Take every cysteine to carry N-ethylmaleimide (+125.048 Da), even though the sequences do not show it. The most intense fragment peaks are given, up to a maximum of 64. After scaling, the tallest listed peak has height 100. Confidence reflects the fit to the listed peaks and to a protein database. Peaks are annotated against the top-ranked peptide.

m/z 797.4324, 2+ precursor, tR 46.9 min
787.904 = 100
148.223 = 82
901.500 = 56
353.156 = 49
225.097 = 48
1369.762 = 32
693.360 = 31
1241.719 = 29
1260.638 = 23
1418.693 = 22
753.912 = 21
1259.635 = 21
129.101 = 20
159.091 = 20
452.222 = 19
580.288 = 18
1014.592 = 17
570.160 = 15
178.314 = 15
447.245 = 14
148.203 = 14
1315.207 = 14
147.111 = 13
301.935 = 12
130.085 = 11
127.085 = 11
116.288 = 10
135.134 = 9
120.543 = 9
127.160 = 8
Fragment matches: 129.101 y1-H2O, 130.085 y1-NH3, 147.111 y1, 225.097 b2, 353.156 b3, 452.222 b4, 580.288 b5, 693.360 b6, 753.912 y14++, 901.500 y9, 1014.592 y10, 1241.719 y12, 1369.762 y13
Candidates, best first:
- SHQVQLPVGETSLAK (confidence 99%)
Modified residues: none
Elemental formula: C69H116N20O23
Precursor mass error: -1.2 ppm
Matched intensity: 48%
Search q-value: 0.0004
Neutral mass: 1592.850 Da
Order not shown by the fragments: P7-A14

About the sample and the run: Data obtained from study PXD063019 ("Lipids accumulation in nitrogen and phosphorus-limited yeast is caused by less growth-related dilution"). Organisms in this study: Yarrowia lipolytica and Rhodotorula toruloides. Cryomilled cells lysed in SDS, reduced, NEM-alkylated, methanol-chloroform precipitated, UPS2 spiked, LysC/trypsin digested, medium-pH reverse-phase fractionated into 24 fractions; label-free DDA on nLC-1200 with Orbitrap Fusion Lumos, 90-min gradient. The sample: strain: IFO0880; material: cells; method: label-free data-dependent acquisition, Orbitrap Fusion Lumos. Digestion: trypsin. How were the ions fragmented? By HCD.